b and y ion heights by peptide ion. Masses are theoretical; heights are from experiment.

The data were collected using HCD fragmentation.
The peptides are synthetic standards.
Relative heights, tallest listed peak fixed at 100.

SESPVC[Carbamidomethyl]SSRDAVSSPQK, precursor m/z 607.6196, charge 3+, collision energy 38
#1 147.113;21 (y1)
#2 217.082;100 (b2)
#3 275.171;9 (y2)
#4 304.114;14 (b3)
#5 372.224;70 (y3)
#6 459.256;14 (y4)
#7 537.781;1 (y10++)
#8 546.288;15 (y5)
#9 581.297;13 (y11++)
#10 645.357;5 (y6)
#11 661.312;56 (y12++)
#12 710.846;35 (y13++)
#13 716.394;5 (y7)
#14 759.372;34 (y14++)
#15 802.888;29 (y15++)
#16 831.421;4 (y8)
#17 1074.554;1 (y10)
#18 1161.586;4 (y11)
#19 1176.495;5 (b11)
#20 1321.616;7 (y12)
#21 1420.685;1 (y13)

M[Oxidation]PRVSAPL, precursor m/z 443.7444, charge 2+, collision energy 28
#1 132.102;1 (y1)
#2 229.155;75 (y2)
#3 250.636;1 (b4++)
#4 294.152;2 (b5++)
#5 300.192;2 (y3)
#6 329.671;4 (b6++)
#7 378.197;3 (b7++)
#8 401.197;1 (b3)
#9 500.265;1 (b4)
#10 587.297;7 (b5)
#11 642.393;1 (y6)
#12 658.334;100 (b6)
#13 739.446;2 (y7)

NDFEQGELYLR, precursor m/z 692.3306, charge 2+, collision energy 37
#1 175.119;54 (y1)
#2 230.077;100 (b2)
#3 288.203;24 (y2)
#4 377.146;58 (b3)
#5 451.266;33 (y3)
#6 506.188;4 (b4)
#7 564.350;52 (y4)
#8 693.393;14 (y5)
#9 750.414;95 (y6)
#10 878.473;73 (y7)
#11 1007.516;57 (y8)
#12 1154.584;26 (y9)
#13 1269.611;2 (y10)

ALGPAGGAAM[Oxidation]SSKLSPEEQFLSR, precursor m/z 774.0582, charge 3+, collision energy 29
#1 175.119;6 (y1)
#2 185.128;32 (b2)
#3 242.150;18 (b3)
#4 262.151;8 (y2)
#5 410.240;7 (b5)
#6 467.261;5 (b6)
#7 503.254;44 (y8++)
#8 522.303;6 (y4)
#9 546.770;5 (y9++)
#10 595.320;5 (b8)
#11 614.821;5 (b14++)
#12 650.362;9 (y5)
#13 710.875;6 (y12++)
#14 754.391;21 (y13++)
#15 779.405;11 (y6)
#16 827.909;5 (y14++)
#17 863.427;31 (y15++)
#18 898.946;17 (y16++)
#19 899.936;6 (b19++)
#20 900.424;5 (b11)
#21 908.447;8 (y7)
#22 927.457;37 (y17++)
#23 955.967;98 (y18++)
#24 991.486;67 (y19++)
#25 1005.500;74 (y8)
#26 1040.012;38 (y20++)
#27 1068.523;100 (y21++)
#28 1092.532;43 (y9)
#29 1205.616;25 (y10)

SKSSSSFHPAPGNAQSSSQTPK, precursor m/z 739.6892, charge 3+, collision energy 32
#1 147.113;3 (y1)
#2 216.134;77 (b2)
#3 244.166;75 (y2)
#4 303.166;11 (b3)
#5 345.213;14 (y3)
#6 424.698;25 (b8++)
#7 473.225;15 (b9++)
#8 508.743;35 (b10++)
#9 560.304;9 (y5)
#10 601.294;93 (y12++)
#11 642.802;10 (b13++)
#12 647.336;14 (y6)
#13 678.321;8 (b14++)
#14 685.339;44 (y14++)
#15 711.331;16 (b7)
#16 734.368;49 (y7)
#17 753.868;11 (y15++)
#18 848.390;59 (b8)
#19 862.427;23 (y8)
#20 914.435;17 (y18++)
#21 933.464;17 (y9)
#22 957.951;20 (y19++)
#23 1001.467;94 (y20++)
#24 1016.480;44 (b10)
#25 1047.506;8 (y10)
#26 1104.528;11 (y11)
#27 1201.581;100 (y12)
#28 1272.618;10 (y13)
#29 1369.671;48 (y14)

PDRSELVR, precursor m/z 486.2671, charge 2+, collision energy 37
#1 175.119;82 (y1)
#2 213.087;7 (b2)
#3 274.187;7 (y2)
#4 293.135;9 (b5++)
#5 349.677;10 (b6++)
#6 369.188;9 (b3)
#7 380.227;100 (y6++)
#8 387.271;19 (y3)
#9 399.211;1 (b7++)
#10 437.741;11 (y7++)
#11 516.314;9 (y4)
#12 585.263;41 (b5)
#13 603.346;38 (y5)
#14 698.347;51 (b6)
#15 797.415;19 (b7)